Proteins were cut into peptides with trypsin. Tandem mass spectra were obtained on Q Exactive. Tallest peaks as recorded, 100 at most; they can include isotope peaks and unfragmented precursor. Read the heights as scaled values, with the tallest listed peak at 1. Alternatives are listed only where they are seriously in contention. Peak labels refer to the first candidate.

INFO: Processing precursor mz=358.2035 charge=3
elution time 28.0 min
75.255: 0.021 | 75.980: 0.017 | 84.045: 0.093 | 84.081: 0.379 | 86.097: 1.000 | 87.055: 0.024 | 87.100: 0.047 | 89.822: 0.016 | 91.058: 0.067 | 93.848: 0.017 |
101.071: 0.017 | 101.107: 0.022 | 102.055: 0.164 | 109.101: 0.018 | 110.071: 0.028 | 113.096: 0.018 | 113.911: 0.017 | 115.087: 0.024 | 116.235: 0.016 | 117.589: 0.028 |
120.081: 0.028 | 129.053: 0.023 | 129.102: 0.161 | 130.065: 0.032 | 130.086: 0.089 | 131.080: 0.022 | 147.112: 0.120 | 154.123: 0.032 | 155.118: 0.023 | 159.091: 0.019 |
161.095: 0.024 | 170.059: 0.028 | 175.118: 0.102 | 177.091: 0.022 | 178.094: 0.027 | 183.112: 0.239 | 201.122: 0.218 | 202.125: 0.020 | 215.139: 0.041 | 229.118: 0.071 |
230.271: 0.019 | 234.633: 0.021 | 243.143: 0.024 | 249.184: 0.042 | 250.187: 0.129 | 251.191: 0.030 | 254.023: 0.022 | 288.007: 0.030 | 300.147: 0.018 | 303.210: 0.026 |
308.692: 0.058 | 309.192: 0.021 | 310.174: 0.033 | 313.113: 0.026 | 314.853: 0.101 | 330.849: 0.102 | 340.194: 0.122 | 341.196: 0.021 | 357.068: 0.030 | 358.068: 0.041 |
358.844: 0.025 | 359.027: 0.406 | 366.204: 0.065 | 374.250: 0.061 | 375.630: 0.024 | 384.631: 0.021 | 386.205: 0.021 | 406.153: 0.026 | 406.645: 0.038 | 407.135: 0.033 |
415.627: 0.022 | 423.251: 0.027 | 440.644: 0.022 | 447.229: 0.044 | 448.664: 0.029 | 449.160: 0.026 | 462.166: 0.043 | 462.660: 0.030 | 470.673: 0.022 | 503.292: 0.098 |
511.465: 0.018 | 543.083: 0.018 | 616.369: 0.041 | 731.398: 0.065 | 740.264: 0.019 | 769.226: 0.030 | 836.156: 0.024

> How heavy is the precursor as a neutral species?
1071.589 Da; that is (m/z − 1.00728) times 3.

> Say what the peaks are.
m/z 175.118: y1
m/z 303.210: y2
m/z 374.250: y3
m/z 503.292: y4
m/z 616.369: y5
m/z 308.692: y5++
m/z 731.398: y6
m/z 366.204: y6++
m/z 229.118: b2
m/z 243.143: y4-H2O++
m/z 102.055: a1
m/z 201.122: a2
m/z 84.045: immonium E-H2O
m/z 84.081: immonium K-NH3
m/z 86.097: immonium L/I
m/z 101.107: immonium K
m/z 87.100: immonium L/I isotope
m/z 202.125: a2 isotope
m/z 309.192: y5++ isotope

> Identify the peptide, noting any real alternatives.
EVLDLEAKR [confident, 99%]

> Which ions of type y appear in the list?
y1, y2, y3, y4, y5 and y6.

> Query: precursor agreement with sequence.
The deviation from the calculated m/z of 358.2048 is -3.5 ppm.